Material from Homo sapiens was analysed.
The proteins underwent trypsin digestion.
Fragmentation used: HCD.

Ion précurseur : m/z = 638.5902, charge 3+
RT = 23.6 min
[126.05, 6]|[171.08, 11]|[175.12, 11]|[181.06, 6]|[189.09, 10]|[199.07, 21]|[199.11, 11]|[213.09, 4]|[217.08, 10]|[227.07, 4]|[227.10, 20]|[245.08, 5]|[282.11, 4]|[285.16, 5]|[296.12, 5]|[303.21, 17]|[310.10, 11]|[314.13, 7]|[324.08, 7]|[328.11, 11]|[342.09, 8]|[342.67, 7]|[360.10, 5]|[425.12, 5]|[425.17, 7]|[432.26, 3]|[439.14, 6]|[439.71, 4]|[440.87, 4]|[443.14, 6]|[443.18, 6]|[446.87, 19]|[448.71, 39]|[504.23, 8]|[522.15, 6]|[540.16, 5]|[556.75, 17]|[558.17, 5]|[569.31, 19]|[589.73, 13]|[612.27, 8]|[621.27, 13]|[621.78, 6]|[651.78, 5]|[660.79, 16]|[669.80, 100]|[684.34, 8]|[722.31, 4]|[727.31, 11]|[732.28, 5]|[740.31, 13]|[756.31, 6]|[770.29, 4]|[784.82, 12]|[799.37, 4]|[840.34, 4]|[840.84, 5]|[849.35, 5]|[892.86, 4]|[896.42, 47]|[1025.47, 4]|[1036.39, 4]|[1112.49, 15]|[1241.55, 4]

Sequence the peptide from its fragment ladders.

A precursor at m/z 638.5902 with charge 3+ means a neutral mass of 1912.749 Da.

The y series is read from the C-terminus and starts from water plus a proton (19.018):
y1 175.12: +156.10 = R
y2 303.21: +128.09 = K
y3 432.26: +129.05 = E
y4 569.31: +137.05 = H
y5 684.34: +115.03 = D
y6 799.37: +115.03 = D
y7 896.42: +97.05 = P
y8 1025.47: +129.05 = E
y9 1112.49: +87.02 = S
y10 1241.55: +129.06 = E
From the last y ion to the intact peptide (MH+): 672.21 = unidentified residues

These steps get as far as [672.21]ESEPDDHEKR, leaving the gaps open.

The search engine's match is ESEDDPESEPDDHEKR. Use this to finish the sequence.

- ESEDDP: calculated 672.224, observed 672.21
Its calculated mass is 1912.756 Da, and the precursor gives 1912.749.

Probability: 0.99
Fragment matches:
- 175.12: y1
- 189.09: a2
- 199.07: b2-H2O
- 199.11: int. PE-CO
- 213.09: int. DP
- 217.08: b2
- 227.07: int. ED-H2O
- 227.10: int. PE
- 245.08: int. ED
- 285.16: y4++
- 296.12: int. PES-H2O
- 303.21: y2
- 314.13: int. PES
- 328.11: b3-H2O
- 342.09: int. EDD-H2O
- 342.67: y5++
- 360.10: int. EDD
- 432.26: y3
- 439.71: y7-H2O++
- 443.14: b4-H2O
- 443.18: int. PESE
- 448.71: y7++
- 504.23: y8-H2O++
- 556.75: y9++
- 558.17: b5-H2O
- 569.31: y4
- 612.27: y10-H2O++
- 621.27: y10++
- 660.79: y11-H2O++
- 669.80: y11++
- 684.34: y5
- 727.31: y12++
- 784.82: y13++
- 799.37: y6
- 840.34: y14-H2O++
- 840.84: y14-H2O++ 13C
- 849.35: y14++
- 892.86: y15++
- 896.42: y7
- 1025.47: y8
- 1112.49: y9
- 1241.55: y10